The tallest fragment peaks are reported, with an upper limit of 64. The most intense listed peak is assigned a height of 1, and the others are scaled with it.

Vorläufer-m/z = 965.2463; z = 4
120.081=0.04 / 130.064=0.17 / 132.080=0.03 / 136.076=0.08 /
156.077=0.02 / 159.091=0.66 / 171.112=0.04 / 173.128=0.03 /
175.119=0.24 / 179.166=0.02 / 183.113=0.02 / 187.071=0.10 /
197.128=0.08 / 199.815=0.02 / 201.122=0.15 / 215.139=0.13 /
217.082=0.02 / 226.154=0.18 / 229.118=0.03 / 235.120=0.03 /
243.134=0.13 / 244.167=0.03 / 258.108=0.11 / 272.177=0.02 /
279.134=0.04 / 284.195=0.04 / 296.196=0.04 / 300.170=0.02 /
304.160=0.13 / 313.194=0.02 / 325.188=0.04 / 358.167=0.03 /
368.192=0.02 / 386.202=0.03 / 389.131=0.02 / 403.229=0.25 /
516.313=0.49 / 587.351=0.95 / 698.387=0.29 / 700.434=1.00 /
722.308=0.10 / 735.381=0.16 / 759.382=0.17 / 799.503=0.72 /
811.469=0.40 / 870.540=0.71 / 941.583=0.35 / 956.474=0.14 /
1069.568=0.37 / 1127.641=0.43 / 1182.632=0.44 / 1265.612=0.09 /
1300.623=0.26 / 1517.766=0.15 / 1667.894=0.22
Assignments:
imm F 120.08
imm W 159.09
LG internal 171.11
SL-CO internal 173.13
y1 175.12
SL-H2O internal 183.11
GE internal 187.07
VP internal 197.13
SL internal 201.12
a2 215.14
DT internal 217.08
PK internal 226.15
VE internal 229.12
PH internal 235.12
b2 243.13
GEA internal 258.11
LW-CO internal 272.18
AVL internal 284.20
LW internal 300.17
y2 304.16
y3-NH3 386.20
TGDD internal 389.13
y3 403.23
y4 516.31
y5 587.35
PKPDFI internal 698.39
y6 700.43
b12^2 735.38
y7 799.50
y8 870.54
y9 941.58
b8 956.47
y11 1127.64
b10 1182.63
b23-H2O^2 1300.62
y16 1667.89
Call: EIEPKPDFILWTGDDTPHVPNESLGEAAVLAIVER
Assignment confidence: probable, 90%
PTMs: none
Precursor error: +1.0 ppm
Share of listed intensity explained: 83%
Bond coverage: 15 of 34
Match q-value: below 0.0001
Protein match: Acid sphingomyelinase-like phosphodiesterase 3b (Smpdl3b, P58242)
Position in protein: 80-114
Organism: Mus musculus

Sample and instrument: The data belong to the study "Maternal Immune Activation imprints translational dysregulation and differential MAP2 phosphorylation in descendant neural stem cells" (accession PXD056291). Source organism: Mus musculus. Sample details: material: neural stem cell line from fetal forebrain. Digestion enzyme: trypsin. Spectra were acquired on Q Exactive.